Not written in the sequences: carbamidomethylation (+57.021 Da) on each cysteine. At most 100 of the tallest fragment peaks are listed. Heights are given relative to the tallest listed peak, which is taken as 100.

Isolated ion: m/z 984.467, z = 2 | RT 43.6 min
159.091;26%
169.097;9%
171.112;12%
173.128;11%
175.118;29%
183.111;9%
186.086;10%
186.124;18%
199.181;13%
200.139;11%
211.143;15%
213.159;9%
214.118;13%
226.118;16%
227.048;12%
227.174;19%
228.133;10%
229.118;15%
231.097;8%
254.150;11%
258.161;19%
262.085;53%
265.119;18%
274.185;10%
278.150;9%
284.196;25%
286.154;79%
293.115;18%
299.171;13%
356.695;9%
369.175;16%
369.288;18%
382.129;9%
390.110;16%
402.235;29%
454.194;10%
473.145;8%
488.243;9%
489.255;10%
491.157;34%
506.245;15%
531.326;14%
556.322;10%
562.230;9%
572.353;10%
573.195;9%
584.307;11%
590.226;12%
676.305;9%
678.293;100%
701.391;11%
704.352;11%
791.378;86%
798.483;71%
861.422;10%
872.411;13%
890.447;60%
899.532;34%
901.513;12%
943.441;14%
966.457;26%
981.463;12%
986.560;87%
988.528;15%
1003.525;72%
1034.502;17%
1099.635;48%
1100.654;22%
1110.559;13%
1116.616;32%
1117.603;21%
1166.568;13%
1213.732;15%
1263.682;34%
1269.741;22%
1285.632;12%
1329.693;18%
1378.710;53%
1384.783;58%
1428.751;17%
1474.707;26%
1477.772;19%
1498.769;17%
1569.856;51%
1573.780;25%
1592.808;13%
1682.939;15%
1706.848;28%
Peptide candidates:
1) TCNDVDFLLVIGDETEK [firm]
Theoretical neutral mass: 1966.9194 Da; Precursor neutral mass: 1966.919 Da; Residues the ladder does not order: T1-C2, G12-D13, E14-K17
Matched peaks: 262.085 -> b2 | 390.110 -> internal-CND | 473.145 -> b4-H2O | 491.157 -> b4 | 506.245 -> y4 | 562.230 -> a5 | 573.195 -> b5-NH3 | 590.226 -> b5 | 678.293 -> y6 | 791.378 -> y7 | 890.447 -> y8 | 1003.525 -> y9 | 1116.616 -> y10 | 1263.682 -> y11 | 1378.710 -> y12 | 1477.772 -> y13 | 1592.808 -> y14 | 1706.848 -> y15

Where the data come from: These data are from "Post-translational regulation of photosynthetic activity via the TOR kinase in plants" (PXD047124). In terms of species, the sample is from Nicotiana benthamiana. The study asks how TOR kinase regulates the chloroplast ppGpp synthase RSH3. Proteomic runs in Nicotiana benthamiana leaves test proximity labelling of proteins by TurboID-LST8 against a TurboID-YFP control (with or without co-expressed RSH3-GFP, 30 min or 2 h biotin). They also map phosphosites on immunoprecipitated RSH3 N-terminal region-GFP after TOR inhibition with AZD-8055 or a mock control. Experimental condition: material: leaf; treatment: biotin labelling; time: 30 min; extract: streptavidin enrichment of biotinylated proteins. The peptides come from proteins digested with trypsin. MS/MS on Q Exactive, fragmentation by HCD.